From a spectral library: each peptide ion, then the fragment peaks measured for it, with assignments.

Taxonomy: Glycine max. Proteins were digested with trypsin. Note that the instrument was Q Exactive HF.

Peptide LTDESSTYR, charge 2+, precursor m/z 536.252
84.045 4 E-H2O immonium
84.082 4
86.097 93 L/I immonium
98.060 4
116.071 10
120.081 100
125.107 6
129.102 8
130.086 3
133.043 11
136.075 5 Y immonium
142.123 19
143.081 9
145.061 3
147.113 7
152.107 8
158.092 5 y_1-NH3+
161.092 32
165.102 18
169.134 4
171.076 8
175.119 22 y_1+
187.144 36 a_2+
189.087 21
191.118 3
197.128 6 b_2-H2O+
204.080 3
207.113 15
215.139 16 b_2+
217.080 8
232.075 3
245.078 3
245.124 3
246.124 3
262.150 5
280.111 3
291.079 3
294.181 4
303.177 5
308.105 6
310.175 8
312.155 5 b_3-H2O+
318.144 9
321.156 4 y_2-NH3+
338.181 4 y_2+
347.101 3
368.655 4
373.182 3
390.209 29
505.236 16
518.300 3
526.262 8 y_4+
576.273 44
613.294 26 y_5+
719.275 3
724.322 4 y_6-H2O+
736.304 49
742.336 23 y_6+
839.343 4
857.363 39 y_7+
883.374 24
958.409 17 y_8+
968.382 4
970.393 4
Estimated confidence: 99%

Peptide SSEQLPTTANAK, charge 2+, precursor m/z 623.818
86.097 43 L/I immonium
92.366 9
101.071 22 Q immonium
102.055 33 E immonium
110.072 17
120.081 6
129.066 17
129.103 26 y_1-H2O+
130.086 7 y_1-NH3+
136.075 5
147.077 10 a_2+
147.113 20 y_1+
157.061 20 b_2-H2O+
167.055 18
169.133 5
175.071 17 b_2+
175.119 18
189.087 6 int(SE-CO)
197.128 6
199.108 10 int(PT)
207.113 7
212.103 6
214.154 5
217.081 7 int(SE)
218.151 8 y_2+
221.085 8
225.043 34
227.104 9
235.108 5
239.095 44
258.109 36 int(EQ)
286.104 26 b_3-H2O+
295.103 17
299.062 19
304.117 6 b_3+
315.166 5 y_3-NH3+
321.140 21
332.193 17 y_3+
354.104 6
432.171 20 b_4+
468.209 6
556.276 6 int(PTTANA)
684.368 8 y_7-H2O+
685.350 7 y_7-NH3+
702.375 100 y_7+
760.337 7
815.461 15 y_8+
Estimated confidence: 99%

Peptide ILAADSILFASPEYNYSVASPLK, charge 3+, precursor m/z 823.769
170.059 10
173.128 9 int(SI-CO)
175.118 23
183.112 10 int(SI-H2O)
183.149 21 int(PL-CO)
185.128 61 int(LA)
185.164 19
197.128 10
199.069 9
199.107 37 int(PE-CO)
199.180 100 a_2+
201.122 15 int(SI)
211.144 21 int(PL)
215.138 34
219.113 12 int(FA)
225.122 9
227.102 59 int(PE)
227.175 60 b_2+
258.109 11 int(AAD)
260.198 11 y_2+
261.159 16 int(LF)
278.114 14 int(YN)
288.138 11 int(FAS-H2O)
298.213 64 b_3+
306.145 11 int(FAS)
357.249 62 y_3+
440.214 40
444.282 54 y_4+
445.278 12
458.227 18
515.317 34 y_5+
571.310 19 b_6+
614.391 13 y_6+
618.803 58
652.527 13
666.382 17 b_7-H2O+
684.387 59 b_7+
701.423 49 y_7+
797.480 34 b_8+
864.485 39 y_8+
978.519 56 y_9+
1141.594 44 y_10+
1236.590 88
1237.613 43
1367.691 56 y_12+
1368.693 68 y_12+ isotope
1369.660 20
1454.721 18 y_13+
1859.540 17
Estimated confidence: 99%